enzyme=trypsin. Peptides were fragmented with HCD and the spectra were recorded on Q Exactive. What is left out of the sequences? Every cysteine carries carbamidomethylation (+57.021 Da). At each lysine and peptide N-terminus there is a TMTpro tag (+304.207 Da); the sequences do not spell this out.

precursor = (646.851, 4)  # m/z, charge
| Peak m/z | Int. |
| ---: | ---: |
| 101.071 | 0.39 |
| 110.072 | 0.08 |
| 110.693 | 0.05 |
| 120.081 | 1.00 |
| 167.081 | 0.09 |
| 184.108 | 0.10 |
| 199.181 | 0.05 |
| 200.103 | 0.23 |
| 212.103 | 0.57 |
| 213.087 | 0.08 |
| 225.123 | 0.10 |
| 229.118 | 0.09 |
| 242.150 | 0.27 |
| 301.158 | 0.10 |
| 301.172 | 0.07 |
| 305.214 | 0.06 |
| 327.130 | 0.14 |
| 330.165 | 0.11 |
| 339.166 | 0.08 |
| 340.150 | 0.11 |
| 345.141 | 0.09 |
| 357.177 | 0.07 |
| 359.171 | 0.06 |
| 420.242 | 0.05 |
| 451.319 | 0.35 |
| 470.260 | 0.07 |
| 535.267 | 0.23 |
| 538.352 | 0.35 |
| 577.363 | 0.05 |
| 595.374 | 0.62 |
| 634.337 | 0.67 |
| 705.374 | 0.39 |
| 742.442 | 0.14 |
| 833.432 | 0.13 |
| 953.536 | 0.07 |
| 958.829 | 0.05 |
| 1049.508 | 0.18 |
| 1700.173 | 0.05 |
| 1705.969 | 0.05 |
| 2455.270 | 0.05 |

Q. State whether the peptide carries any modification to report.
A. Negative.

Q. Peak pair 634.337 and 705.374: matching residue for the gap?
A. The gap is 71.037, which matches alanine (A), residue mass 71.037.

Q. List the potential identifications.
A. DDVAQTDLLQIDPNFGSK
Probability: 0.99

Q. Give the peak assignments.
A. y1 at 451.319 | y2 at 538.352 | y3 at 595.374 | y4 at 742.442 | y6 at 953.536 | b1 at 420.242 | b2 at 535.267 | b3 at 634.337 | b4 at 705.374 | b5 at 833.432 | b7 at 1049.508 | y3-H2O at 577.363 | internal PN-CO at 184.108 | internal AQ at 200.103 | internal PN at 212.103 | internal DP at 213.087 | internal DL at 229.118 | internal LQ at 242.150 | internal DPN at 327.130 | internal TDL at 330.165 | internal QTD at 345.141 | internal QID at 357.177 | internal PNF at 359.171 | internal DLLQ at 470.260 | immonium Q at 101.071 | immonium F at 120.081 | whole tag at 305.214

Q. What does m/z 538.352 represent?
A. m/z 538.352 represents y2, namely the last 2 residues (SK), charge 1+.

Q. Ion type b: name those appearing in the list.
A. b1, b2, b3, b4, b5 and b7.